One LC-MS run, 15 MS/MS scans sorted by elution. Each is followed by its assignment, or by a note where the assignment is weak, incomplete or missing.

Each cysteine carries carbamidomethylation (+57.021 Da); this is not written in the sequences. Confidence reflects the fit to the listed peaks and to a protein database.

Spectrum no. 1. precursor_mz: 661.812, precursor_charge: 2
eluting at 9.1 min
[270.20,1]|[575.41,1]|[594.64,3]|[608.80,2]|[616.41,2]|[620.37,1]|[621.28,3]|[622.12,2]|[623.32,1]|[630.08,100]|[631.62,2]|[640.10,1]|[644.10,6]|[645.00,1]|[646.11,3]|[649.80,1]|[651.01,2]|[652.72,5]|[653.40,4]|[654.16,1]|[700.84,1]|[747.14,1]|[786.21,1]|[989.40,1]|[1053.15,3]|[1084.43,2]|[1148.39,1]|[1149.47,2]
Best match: LRHMYGM[Oxidation]NER (0.75) or LRHM[Oxidation]YGMNER (0.15)
Source protein: Small ribosomal subunit protein uS4 (rpsD, A0A2T5IR70)
Marked peaks (first sequence): 652.72 [precursor-H2O 2+], 1053.15 [y8]

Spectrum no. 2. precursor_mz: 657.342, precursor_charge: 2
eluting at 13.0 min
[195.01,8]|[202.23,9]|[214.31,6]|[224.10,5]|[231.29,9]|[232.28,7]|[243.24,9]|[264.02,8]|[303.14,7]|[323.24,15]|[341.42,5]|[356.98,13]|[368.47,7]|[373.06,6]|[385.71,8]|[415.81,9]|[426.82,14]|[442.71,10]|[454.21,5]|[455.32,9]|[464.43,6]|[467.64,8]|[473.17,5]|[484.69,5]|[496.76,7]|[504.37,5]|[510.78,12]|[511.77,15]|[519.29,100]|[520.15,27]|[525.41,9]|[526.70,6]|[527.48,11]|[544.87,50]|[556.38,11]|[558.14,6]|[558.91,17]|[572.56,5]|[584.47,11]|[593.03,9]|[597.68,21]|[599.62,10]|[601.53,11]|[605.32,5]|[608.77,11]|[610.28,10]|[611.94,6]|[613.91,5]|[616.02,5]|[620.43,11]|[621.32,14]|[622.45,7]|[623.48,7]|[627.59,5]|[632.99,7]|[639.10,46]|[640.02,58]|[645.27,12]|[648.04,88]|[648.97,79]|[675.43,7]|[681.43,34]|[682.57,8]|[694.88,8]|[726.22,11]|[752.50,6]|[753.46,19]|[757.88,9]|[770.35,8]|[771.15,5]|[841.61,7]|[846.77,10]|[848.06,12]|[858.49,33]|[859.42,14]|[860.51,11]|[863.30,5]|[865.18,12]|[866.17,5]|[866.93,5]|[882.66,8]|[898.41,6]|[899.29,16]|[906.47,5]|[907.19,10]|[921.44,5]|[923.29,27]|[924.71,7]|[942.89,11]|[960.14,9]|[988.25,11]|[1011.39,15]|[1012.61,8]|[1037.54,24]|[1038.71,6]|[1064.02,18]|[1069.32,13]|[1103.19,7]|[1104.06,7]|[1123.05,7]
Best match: YLNGNAHQLQR (0.99)
Source protein: Ribonuclease Z (rnz, A0A2T5IKC1)
Marked peaks: 303.14 [y2], 373.06 [b3-H2O], 519.29 [y9 2+], 648.04 [precursor-H2O 2+], 681.43 [y5], 682.57 [y5 13C], 770.35 [b7], 771.15 [b7 13C], 898.41 [b8], 906.47 [y8-NH3], 923.29 [y8], 1011.39 [b9], 1037.54 [y9], 1038.71 [y9 13C]

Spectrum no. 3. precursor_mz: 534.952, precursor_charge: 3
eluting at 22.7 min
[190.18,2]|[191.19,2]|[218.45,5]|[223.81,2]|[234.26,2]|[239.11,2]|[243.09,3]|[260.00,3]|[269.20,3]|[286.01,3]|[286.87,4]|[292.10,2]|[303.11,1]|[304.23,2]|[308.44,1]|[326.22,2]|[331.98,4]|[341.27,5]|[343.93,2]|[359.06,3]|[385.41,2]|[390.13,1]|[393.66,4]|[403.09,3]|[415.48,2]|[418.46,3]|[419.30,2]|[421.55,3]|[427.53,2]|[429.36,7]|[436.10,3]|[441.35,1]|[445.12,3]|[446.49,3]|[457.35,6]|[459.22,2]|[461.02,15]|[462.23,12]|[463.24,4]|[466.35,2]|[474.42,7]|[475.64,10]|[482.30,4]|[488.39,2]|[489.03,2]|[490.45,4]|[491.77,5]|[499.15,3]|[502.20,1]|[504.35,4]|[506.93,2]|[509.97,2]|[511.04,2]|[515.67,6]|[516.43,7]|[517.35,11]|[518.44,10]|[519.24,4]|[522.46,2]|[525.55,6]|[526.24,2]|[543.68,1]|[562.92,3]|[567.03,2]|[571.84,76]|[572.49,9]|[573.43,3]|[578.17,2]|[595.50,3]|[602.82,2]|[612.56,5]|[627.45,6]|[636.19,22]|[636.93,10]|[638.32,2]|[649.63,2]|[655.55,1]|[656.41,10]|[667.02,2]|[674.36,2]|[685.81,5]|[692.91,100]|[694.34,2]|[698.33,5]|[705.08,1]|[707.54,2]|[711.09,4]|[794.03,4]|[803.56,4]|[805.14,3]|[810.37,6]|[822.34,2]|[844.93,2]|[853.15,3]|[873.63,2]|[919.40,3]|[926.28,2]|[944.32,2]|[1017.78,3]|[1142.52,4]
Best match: AFLEPTPEQVKESK (0.90)
Source protein: Phosphoribosylformylglycinamidine synthase subunit PurL (purL, A0A2T5IIH5)
Marked peaks: 304.23 [a3], 461.02 [b4], 571.84 [y10 2+], 636.19 [y11 2+], 692.91 [y12 2+], 1142.52 [y10]

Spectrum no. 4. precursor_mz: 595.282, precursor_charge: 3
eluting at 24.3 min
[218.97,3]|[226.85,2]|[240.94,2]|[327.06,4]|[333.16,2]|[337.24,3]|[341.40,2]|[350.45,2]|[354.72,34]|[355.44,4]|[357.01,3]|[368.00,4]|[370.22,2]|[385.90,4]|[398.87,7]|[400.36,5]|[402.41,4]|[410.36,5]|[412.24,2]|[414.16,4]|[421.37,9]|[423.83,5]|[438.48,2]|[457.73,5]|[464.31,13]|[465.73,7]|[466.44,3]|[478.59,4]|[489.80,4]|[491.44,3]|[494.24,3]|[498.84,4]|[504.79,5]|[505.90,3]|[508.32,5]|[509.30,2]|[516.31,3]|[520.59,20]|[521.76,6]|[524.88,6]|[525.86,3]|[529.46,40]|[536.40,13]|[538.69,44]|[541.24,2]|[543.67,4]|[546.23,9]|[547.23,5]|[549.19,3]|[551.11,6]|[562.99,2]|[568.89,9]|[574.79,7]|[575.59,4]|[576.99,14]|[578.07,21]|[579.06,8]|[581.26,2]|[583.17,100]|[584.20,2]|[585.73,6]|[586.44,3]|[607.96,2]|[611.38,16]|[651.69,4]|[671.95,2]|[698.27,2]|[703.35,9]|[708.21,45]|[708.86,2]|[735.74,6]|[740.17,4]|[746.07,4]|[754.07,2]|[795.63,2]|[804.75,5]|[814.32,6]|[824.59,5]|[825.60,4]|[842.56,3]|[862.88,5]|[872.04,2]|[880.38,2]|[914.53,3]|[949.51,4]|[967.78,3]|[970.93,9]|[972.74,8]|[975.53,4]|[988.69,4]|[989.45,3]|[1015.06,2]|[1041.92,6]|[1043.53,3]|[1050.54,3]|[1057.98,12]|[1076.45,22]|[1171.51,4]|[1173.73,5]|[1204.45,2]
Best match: GTHTFTATDGSPFSTTR (0.90)
Source protein: Putative spermidine/putrescine transport system ATP-binding protein (C8U37_11316, A0A2T5IIE2)
Marked peaks: 354.72 [y6 2+], 464.31 [y4], 538.69 [b11 2+], 611.38 [y5], 708.21 [y6], 1076.45 [b11]

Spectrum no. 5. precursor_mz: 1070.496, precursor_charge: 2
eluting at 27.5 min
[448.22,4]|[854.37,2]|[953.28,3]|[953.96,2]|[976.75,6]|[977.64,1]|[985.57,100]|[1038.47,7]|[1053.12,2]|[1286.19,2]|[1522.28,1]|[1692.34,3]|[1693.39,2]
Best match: GIPGGEM[Oxidation]NNTAEVENYPGFK (0.60)
Marked peaks: 448.22 [y4], 854.37 [y7], 953.28 [y8], 985.57 [y18 2+], 1286.19 [b13], 1692.34 [b16], 1693.39 [b16 13C]

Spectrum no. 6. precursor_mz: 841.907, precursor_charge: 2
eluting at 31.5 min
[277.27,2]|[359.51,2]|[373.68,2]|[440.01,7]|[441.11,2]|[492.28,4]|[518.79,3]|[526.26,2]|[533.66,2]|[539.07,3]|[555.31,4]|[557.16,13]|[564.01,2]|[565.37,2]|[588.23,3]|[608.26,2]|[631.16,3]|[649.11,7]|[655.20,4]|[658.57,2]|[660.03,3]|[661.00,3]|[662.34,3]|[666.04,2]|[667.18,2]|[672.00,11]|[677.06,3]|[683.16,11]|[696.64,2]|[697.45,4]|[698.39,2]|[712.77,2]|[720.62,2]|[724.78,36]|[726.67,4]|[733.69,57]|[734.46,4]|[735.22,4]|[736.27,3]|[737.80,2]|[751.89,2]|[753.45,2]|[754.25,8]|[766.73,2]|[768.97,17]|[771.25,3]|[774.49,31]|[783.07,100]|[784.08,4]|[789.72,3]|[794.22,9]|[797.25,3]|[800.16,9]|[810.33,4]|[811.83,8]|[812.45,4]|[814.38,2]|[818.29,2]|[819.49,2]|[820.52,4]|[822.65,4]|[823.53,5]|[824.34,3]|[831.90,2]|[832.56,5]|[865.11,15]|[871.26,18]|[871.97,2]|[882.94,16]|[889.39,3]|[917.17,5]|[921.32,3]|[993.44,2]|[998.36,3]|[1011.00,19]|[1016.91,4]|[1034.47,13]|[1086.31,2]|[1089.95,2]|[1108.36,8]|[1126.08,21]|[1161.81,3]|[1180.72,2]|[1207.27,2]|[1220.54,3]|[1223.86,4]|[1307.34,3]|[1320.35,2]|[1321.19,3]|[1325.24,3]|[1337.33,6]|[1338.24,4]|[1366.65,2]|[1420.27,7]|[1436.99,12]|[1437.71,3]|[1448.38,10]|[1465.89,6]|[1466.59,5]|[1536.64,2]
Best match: ELDSGFYAKDPNEVV (0.99)
Source protein: Collagenase-like PrtC family protease (C8U37_103152, A0A2T5IPL4)
Marked peaks: 539.07 [y5-H2O], 557.16 [y5], 631.16 [b6-H2O], 649.11 [b6], 672.00 [y6], 720.62 [y13 2+], 724.78 [b13-H2O 2+], 733.69 [b13 2+], 783.07 [b14 2+ or y7-NH3], 794.22 [b7-H2O], 800.16 [y7], 865.11 [b8-H2O], 871.26 [y8], 882.94 [b8], 1011.00 [b9], 1034.47 [y9], 1108.36 [b10-H2O], 1126.08 [b10], 1307.34 [y12-H2O], 1337.33 [b12], 1338.24 [b12 13C], 1448.38 [b13-H2O], 1466.59 [b13]

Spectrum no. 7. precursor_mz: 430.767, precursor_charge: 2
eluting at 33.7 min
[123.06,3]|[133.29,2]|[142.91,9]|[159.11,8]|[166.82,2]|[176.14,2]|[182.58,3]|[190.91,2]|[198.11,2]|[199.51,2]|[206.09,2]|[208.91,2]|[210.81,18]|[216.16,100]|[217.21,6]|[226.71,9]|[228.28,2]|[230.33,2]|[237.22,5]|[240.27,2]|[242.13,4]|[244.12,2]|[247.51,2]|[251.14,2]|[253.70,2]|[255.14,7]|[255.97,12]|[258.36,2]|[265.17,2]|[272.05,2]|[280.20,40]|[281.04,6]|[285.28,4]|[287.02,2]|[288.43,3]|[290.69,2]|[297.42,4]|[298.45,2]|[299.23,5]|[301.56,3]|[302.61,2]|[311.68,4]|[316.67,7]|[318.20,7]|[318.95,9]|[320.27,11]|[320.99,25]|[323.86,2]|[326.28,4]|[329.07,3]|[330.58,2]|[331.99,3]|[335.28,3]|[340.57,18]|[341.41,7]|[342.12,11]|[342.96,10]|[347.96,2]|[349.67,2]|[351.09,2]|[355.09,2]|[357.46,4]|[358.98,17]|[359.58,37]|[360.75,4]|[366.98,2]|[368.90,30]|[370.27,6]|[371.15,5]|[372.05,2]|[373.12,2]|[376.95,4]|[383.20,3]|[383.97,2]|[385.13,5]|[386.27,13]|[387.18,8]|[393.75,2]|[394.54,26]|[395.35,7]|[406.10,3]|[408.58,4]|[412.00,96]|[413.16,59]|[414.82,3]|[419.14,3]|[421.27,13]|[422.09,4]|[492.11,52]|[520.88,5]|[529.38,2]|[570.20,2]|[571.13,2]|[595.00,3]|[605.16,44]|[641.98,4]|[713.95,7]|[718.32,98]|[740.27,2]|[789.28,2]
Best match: AALLPFTK (0.98)
Source protein: DNA repair protein RecO (recO, A0A2T5IKA9)
Marked peaks: 142.91 [b2], 255.97 [b3], 359.58 [y6 2+], 386.27 [y7-H2O 2+], 492.11 [y4], 605.16 [y5], 718.32 [y6], 789.28 [y7]

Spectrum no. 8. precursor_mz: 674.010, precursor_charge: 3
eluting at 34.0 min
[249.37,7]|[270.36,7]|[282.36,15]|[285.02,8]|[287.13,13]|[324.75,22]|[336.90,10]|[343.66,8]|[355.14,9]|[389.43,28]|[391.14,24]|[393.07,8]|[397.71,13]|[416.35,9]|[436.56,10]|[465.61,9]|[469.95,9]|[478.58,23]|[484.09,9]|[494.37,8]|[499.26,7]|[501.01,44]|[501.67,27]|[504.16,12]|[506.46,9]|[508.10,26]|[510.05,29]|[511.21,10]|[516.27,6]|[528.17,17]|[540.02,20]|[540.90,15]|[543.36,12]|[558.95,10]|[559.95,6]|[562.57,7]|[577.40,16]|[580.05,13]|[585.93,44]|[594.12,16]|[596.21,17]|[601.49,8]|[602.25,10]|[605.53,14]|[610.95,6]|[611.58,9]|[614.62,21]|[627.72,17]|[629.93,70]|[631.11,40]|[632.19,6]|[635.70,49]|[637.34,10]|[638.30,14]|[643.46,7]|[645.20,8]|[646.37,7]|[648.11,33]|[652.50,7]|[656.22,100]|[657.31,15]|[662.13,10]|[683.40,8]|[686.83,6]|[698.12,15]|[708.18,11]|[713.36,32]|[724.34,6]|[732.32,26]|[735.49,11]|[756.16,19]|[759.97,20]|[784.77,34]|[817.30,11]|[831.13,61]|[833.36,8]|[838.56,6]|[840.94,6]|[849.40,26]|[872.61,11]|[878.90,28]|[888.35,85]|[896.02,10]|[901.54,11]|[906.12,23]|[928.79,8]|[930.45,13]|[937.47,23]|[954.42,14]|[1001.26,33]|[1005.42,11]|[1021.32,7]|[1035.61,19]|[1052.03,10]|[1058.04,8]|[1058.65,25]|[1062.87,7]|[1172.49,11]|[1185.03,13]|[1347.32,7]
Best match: DFKPDTIIAIGGGSPM[Oxidation]DAAK (0.99)
Source protein: Aldehyde-alcohol dehydrogenase (C8U37_1337, A0A2T5I843)
Marked peaks: 391.14 [b3], 465.61 [b8 2+], 501.01 [b9 2+ or y11-H2O 2+], 510.05 [y11 2+], 585.93 [b11 2+], 602.25 [y13 2+], 614.62 [b12 2+], 635.70 [y19 3+], 643.46 [b13 2+], 648.11 [y6], 686.83 [b14 2+], 735.49 [b15 2+], 817.30 [b7], 849.40 [y9], 906.12 [y10], 930.45 [b8], 937.47 [b19 2+], 1001.26 [b9]

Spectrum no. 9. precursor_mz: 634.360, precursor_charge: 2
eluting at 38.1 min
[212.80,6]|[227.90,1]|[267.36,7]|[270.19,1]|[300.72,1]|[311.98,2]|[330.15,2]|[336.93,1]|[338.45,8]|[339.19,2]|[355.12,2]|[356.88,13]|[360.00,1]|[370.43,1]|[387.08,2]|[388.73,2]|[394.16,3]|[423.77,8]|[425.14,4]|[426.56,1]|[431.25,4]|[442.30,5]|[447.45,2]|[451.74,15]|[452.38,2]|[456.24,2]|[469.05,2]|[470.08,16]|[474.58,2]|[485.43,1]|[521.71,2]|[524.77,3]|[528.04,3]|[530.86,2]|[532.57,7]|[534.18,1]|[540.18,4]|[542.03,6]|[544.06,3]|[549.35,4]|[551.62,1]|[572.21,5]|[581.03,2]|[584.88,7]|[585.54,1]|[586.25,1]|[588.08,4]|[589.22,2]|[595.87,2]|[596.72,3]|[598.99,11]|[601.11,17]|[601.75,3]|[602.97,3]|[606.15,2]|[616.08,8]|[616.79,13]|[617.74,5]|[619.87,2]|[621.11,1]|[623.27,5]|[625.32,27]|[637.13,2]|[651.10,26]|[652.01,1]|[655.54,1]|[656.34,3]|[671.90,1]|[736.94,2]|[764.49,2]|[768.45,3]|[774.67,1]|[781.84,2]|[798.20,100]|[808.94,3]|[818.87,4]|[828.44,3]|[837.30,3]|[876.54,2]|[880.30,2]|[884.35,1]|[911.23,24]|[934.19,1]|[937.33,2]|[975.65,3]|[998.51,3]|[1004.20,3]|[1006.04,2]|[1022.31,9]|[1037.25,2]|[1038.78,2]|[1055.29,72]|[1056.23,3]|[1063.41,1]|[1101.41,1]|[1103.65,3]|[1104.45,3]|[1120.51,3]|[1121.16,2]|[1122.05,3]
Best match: VLGSIFGYNAVK (0.99)
Source protein: ATP-dependent 6-phosphofructokinase (pfkA, A0A2T5ILH8)
Marked peaks: 212.80 [b2], 356.88 [b4], 470.08 [b5], 598.99 [b6-H2O], 625.32 [precursor-H2O 2+], 651.10 [y6], 652.01 [y6 13C], 798.20 [y7], 837.30 [b8], 911.23 [y8], 1022.31 [b10], 1037.25 [y10-H2O], 1055.29 [y10], 1056.23 [y10 13C], 1104.45 [b11-NH3]

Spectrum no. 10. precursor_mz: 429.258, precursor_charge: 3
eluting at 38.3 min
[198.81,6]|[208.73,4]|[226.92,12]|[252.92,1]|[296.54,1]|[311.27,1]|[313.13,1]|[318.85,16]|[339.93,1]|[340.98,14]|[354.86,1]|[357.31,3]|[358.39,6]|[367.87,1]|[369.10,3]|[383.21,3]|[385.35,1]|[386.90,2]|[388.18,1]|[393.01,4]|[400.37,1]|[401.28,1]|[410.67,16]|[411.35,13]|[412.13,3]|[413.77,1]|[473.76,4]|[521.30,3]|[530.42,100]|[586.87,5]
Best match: LILSVDHLTFK (0.90)
Source protein: NAD kinase (nadK, A0A2T5IR05)
Marked peaks: 226.92 [b2], 473.76 [y8 2+], 521.30 [y9-H2O 2+], 530.42 [y9 2+], 586.87 [y10 2+]

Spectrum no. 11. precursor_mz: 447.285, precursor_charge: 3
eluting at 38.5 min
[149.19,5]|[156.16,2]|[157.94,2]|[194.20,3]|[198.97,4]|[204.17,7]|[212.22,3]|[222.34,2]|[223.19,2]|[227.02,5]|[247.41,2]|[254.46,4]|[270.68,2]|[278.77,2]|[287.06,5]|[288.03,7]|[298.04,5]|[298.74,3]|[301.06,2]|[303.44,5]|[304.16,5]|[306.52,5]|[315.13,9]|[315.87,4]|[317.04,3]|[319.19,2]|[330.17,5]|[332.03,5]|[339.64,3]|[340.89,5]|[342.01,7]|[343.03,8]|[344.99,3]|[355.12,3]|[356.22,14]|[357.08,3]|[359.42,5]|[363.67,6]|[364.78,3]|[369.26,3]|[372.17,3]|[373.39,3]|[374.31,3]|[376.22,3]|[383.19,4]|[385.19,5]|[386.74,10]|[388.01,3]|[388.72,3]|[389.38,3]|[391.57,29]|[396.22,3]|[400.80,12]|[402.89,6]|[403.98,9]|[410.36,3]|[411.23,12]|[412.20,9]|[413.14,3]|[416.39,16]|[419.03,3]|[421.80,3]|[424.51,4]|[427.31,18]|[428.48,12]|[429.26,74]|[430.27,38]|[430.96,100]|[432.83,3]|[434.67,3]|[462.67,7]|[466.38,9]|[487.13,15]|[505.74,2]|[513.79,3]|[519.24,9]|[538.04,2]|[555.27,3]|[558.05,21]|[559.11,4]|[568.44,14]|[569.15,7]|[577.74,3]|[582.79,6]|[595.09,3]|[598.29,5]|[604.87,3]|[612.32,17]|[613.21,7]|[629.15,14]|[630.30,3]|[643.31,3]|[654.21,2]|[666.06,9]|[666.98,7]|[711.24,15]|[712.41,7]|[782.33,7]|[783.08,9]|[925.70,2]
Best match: KLEALGVAAAIVGK (0.99)
Source protein: 1-(5-phosphoribosyl)-5-[(5-phosphoribosylamino)methylideneamino] imidazole-4-carboxamide isomerase (hisA, A0A2T5IDA0)
Marked peaks: 315.13 [y7 2+], 343.03 [a3], 356.22 [b7 2+], 391.57 [b8 2+], 427.31 [b9 2+], 487.13 [y5], 519.24 [b11 2+], 555.27 [b5], 558.05 [y6], 559.11 [y6 13C], 612.32 [b6], 613.21 [b6 13C], 629.15 [y7], 630.30 [y7 13C], 711.24 [b7], 712.41 [b7 13C], 782.33 [b8]

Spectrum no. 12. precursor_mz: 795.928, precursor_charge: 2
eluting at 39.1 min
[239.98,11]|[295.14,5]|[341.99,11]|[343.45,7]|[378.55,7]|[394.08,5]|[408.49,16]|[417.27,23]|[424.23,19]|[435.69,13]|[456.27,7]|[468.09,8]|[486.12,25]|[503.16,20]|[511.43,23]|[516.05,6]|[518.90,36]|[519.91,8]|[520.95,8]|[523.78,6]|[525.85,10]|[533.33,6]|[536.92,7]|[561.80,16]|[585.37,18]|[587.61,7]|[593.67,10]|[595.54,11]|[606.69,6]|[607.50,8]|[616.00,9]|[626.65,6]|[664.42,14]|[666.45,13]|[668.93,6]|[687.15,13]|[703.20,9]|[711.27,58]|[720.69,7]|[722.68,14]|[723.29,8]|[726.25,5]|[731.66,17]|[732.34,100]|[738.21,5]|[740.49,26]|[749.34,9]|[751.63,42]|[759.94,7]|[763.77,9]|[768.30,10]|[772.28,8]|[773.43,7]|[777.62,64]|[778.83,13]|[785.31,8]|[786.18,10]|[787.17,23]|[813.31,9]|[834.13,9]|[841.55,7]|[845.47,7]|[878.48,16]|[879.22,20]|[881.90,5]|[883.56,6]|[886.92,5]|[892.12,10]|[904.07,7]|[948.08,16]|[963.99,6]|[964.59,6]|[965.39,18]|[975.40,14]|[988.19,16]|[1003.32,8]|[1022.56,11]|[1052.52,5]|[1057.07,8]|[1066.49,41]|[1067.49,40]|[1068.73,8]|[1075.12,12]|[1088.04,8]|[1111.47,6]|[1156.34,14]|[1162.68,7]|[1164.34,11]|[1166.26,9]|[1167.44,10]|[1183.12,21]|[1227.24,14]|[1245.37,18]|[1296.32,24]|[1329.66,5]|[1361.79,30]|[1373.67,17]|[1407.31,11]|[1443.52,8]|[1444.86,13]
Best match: M[Oxidation]IELIATAESVAQAK (0.99)
Source protein: Collagenase-like PrtC family protease (C8U37_103152, A0A2T5IPL4)
Marked peaks: 417.27 [y4], 503.16 [b4], 732.34 [y7], 785.31 [y8-H2O], 787.17 [precursor-H2O 2+], 841.55 [b8-H2O], 975.40 [y10], 1373.67 [b13]

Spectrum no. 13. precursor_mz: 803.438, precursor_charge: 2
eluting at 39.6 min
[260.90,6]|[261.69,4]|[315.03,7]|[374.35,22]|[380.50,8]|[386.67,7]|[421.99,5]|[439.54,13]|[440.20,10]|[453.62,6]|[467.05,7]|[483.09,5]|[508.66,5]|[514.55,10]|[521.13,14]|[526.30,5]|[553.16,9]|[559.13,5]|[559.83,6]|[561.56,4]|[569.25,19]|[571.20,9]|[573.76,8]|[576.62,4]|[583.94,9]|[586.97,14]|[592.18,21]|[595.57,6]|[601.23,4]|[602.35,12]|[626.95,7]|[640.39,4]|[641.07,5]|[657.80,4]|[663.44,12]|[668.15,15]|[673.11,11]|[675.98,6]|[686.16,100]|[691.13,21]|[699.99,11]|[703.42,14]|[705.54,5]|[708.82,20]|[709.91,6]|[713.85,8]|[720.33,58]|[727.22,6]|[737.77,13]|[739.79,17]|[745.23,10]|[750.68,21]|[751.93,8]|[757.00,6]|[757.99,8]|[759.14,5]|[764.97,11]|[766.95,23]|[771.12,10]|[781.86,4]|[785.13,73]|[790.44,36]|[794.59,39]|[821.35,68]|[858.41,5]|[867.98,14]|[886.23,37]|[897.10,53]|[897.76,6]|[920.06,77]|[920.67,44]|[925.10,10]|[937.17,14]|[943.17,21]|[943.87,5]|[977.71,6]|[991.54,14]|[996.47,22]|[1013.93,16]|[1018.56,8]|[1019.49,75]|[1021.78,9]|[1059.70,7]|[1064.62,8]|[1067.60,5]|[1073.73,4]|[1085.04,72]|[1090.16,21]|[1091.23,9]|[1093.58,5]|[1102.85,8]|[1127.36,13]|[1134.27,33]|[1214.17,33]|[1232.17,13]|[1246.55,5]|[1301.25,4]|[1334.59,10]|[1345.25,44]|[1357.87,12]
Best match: TGLDEAVVTGAAFINK (0.90)
Source protein: Acetyl-coenzyme A carboxylase carboxyl transferase subunit beta (accD, A0A2T5IKG7)
Marked peaks: 260.90 [y2], 521.13 [y4], 559.13 [a6], 569.25 [b6-H2O], 586.97 [b6], 592.18 [y5], 663.44 [y6], 668.15 [b7-H2O], 686.16 [b7], 720.33 [y7], 785.13 [b8], 794.59 [precursor-H2O 2+], 821.35 [y8], 886.23 [b9], 920.06 [y9], 943.17 [b10], 996.47 [b11-H2O], 1019.49 [y10], 1334.59 [y13]

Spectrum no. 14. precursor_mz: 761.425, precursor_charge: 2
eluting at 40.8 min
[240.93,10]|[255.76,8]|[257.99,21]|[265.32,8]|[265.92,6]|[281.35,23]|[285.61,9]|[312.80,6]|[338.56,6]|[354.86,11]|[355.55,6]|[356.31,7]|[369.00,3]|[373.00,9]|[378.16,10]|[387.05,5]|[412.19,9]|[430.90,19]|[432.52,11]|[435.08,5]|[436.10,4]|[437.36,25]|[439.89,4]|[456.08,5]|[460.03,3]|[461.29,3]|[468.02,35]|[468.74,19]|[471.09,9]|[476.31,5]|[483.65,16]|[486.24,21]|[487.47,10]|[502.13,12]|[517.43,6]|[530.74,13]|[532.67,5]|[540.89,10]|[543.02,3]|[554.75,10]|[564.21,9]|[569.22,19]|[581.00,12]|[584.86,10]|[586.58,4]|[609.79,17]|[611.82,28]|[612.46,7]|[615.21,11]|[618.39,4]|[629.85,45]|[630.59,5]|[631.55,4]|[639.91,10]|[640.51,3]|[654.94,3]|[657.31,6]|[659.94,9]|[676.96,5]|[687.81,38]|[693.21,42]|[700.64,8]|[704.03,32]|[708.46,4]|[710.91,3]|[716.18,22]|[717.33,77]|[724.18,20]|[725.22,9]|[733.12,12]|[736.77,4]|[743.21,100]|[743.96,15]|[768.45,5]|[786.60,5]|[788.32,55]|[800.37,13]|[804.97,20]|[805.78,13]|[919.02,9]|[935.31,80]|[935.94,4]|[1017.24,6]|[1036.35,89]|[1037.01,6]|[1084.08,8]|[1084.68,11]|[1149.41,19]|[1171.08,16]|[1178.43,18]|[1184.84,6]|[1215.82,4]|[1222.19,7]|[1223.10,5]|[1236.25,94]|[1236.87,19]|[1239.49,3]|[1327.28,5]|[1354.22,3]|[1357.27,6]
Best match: WVSITFAPTVSSVK (0.90)
Source protein: PTS system IID component (Man family) (C8U37_10883, A0A2T5IL09)
Marked peaks: 257.99 [a2], 354.86 [b3-H2O], 373.00 [b3], 468.02 [b4-H2O or y9 2+], 486.24 [b4], 502.13 [y5-NH3], 569.22 [b5-H2O], 716.18 [b6-H2O], 717.33 [y7], 788.32 [y8], 935.31 [y9], 1036.35 [y10], 1149.41 [y11], 1236.25 [y12]

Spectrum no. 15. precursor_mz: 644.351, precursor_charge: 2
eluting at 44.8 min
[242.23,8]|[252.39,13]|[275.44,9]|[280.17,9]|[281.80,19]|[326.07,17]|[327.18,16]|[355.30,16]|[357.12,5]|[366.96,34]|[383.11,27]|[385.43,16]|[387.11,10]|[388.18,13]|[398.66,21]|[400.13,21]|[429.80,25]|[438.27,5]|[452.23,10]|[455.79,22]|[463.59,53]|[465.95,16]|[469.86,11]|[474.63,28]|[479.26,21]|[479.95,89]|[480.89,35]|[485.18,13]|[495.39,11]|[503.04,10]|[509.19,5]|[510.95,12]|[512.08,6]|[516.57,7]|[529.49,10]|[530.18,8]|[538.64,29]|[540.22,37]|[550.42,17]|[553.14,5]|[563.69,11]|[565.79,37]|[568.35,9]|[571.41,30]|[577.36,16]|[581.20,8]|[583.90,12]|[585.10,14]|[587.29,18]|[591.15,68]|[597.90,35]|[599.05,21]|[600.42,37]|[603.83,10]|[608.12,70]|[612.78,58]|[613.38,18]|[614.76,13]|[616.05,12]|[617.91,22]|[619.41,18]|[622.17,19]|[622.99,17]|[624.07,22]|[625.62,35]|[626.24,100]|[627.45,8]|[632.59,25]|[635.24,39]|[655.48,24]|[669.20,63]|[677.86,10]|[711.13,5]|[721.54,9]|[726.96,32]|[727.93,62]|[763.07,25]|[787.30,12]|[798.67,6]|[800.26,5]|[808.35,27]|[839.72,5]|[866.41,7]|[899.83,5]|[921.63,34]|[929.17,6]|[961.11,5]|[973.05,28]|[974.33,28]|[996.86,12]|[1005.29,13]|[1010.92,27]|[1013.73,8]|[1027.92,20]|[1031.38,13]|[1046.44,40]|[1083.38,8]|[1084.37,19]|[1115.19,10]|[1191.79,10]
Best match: [Gln->pyro-Glu]-QAALLYEQLAGK (0.95)
Source protein: 3-hydroxyisobutyrate dehydrogenase (C8U37_10194, A0A2T5IR08)
Marked peaks: 366.96 [b4], 388.18 [y4], 479.95 [b5], 480.89 [b5 13C], 553.14 [y10 2+], 635.24 [precursor-H2O 2+], 808.35 [y7], 921.63 [y8], 1084.37 [b10]

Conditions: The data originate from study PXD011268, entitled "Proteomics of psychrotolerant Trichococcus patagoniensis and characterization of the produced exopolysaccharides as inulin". Organism: Trichococcus patagoniensis. The study examines cold adaptation in the psychrotolerant bacterium Trichococcus patagoniensis, which grows best at 30 °C but can grow below 0 °C and produces exopolysaccharide in the cold. Proteomes of cells grown at 0 °C and 30 °C were compared in quadruplicate cultures. Each sample was split into 4 gel slices, and the exopolysaccharide was characterised. Sample conditions: strain: DSM 18806T; material: cells; treatment: growth at 30 °C; extract: French press lysate, in-gel tryptic digest; fraction: gel slice c. The proteins underwent trypsin digestion. The instrument was LTQ Orbitrap, and the fragmentation method was CID. Fragments were measured at unit resolution, so match them within 0.5 m/z.